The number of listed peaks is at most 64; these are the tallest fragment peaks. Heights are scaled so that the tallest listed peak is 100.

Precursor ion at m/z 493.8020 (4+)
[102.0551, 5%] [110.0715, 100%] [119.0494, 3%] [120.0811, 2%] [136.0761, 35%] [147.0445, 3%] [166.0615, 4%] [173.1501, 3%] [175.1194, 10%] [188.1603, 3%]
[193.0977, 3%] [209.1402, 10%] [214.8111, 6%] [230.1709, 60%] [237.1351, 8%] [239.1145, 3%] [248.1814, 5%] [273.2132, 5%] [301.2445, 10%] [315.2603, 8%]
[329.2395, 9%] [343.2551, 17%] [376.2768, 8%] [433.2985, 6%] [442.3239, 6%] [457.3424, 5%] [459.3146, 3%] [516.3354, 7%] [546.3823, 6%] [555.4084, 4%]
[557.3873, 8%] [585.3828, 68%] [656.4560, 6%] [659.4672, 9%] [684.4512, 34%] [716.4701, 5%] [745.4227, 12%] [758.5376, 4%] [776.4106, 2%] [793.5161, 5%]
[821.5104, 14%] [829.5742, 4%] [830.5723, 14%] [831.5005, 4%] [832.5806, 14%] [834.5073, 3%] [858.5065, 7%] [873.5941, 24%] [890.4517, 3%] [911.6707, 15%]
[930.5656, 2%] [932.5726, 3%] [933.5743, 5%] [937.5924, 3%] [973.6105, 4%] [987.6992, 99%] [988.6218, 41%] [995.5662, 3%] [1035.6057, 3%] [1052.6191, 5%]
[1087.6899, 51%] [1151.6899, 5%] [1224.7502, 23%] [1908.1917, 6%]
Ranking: {"[+229.1629]-ILEVHVDK[+229.1629]GM[+15.9949]K[+229.1629]": "98%"}
Mods: a TMT 6/10/11-plex tag on the N-terminus, a TMT 6/10/11-plex tag on K8, oxidation on M10 and a TMT 6/10/11-plex tag on K11
Calculated mass: 1971.1796 Da
Bond coverage: 7 of 10
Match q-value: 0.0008
Species: Homo sapiens
Observed mass: 1971.179 Da
Ion assignments:
m/z 102.0551: E immonium
m/z 110.0715: H immonium
m/z 230.1709: tag ion
m/z 315.2603: a1+
m/z 343.2551: b1+
m/z 376.2768: y1+
m/z 459.3146: y2-CH4SO+
m/z 516.3354: y3-CH4SO+
m/z 557.3873: a3+
m/z 585.3828: b3+
m/z 656.4560: a4+
m/z 684.4512: b4+
m/z 793.5161: a5+
m/z 821.5104: b5+
m/z 873.5941: y4-CH4SO+
m/z 937.5924: y4+
m/z 988.6218: y5-CH4SO+
m/z 1035.6057: b7+
m/z 1052.6191: y5+
m/z 1087.6899: y6-CH4SO+
m/z 1151.6899: y6+
m/z 1224.7502: y7-CH4SO+

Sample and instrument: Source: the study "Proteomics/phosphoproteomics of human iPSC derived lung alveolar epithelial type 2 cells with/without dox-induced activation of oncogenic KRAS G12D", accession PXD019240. Taxon: Homo sapiens. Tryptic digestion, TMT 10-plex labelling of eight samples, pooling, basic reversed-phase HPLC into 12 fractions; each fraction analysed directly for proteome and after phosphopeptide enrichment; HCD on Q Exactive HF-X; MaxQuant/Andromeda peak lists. Sample details: strain: iPSC line with NKX2-1 GFP and SFTPC tdTomato reporters; material: iPSC-derived alveolar epithelial type 2 cells; genotype: doxycycline-inducible KRAS G12D in AAVS1; extract: whole proteome; tmt mix: doxycycline vs vehicle. The proteins underwent trypsin digestion. The data come from Q Exactive HF-X. Processing: isotope clusters collapsed and converted to charge 1; other peaks left as measured.